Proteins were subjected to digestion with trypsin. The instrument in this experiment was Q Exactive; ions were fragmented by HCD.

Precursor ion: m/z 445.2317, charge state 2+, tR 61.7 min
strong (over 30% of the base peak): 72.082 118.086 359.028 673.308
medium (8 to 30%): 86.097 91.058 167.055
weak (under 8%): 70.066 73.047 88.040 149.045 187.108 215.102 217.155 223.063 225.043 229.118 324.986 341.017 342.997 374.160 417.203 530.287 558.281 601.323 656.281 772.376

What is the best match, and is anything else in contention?
RC[Carbamidomethyl]GALDVV
Match confidence: fairly confident, 95%

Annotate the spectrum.
72.082 immonium V, 86.097 immonium L/I, 88.040 immonium D, 118.086 y1, 187.108 internal DV-CO, 215.102 internal DV, 217.155 y2, 229.118 internal LD, 374.160 b3, 530.287 a5, 558.281 b5, 656.281 b6-NH3, 673.308 b6, 772.376 b7